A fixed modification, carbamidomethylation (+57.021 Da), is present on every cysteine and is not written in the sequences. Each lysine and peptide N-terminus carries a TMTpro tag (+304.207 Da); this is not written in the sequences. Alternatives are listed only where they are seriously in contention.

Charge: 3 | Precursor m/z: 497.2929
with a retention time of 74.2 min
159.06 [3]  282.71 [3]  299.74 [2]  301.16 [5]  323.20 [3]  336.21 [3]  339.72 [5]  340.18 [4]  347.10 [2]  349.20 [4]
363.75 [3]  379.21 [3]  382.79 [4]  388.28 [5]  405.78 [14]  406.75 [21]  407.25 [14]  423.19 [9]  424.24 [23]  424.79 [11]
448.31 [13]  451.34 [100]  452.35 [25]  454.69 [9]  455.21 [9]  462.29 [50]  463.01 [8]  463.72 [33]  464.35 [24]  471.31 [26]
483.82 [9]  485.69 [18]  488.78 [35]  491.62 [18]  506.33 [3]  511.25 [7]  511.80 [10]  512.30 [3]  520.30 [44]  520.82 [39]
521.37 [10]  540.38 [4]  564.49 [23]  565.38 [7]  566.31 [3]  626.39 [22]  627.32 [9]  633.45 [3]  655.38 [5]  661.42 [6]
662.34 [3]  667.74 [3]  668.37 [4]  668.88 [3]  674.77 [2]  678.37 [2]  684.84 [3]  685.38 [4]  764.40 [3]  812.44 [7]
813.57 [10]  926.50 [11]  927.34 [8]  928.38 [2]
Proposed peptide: GTYWNLK
Estimated confidence: 98%
Also possible: none
Modifications: only the fixed ones
Chemical formula: C58[13C]14H110N12[15N]4O17
Calculated mass: 1488.8586 Da
Error: -1.2 ppm
Organism: Streptomyces formicae
Neutral mass: 1488.857 Da
Order not fixed by the main ion series: G1-Y3
Explained peaks: 159.06: W immonium | 282.71: y2++ | 339.72: y3++ | 406.75: b4++ | 451.34: y1 | 452.35: y1 13C | 454.69: b5-H2O++ | 463.72: b5++ | 491.62: prec-H2O+++ | 520.30: b6++ | 564.49: y2 | 565.38: y2 13C | 626.39: b3 | 627.32: b3 13C | 661.42: y3-NH3 | 662.34: y3-NH3 13C | 812.44: b4 | 926.50: b5 | 927.34: b5 13C

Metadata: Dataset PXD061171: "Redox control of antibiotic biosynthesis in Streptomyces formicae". The biological source of the sample is Streptomyces formicae. Recorded for this sample: material: whole-cell biomass; medium: SFM agar; time: 5 days growth. Proteins were digested with trypsin. Instrument and fragmentation method: Orbitrap Eclipse, CID. Fragment masses are of low resolution, good to about 0.5 m/z.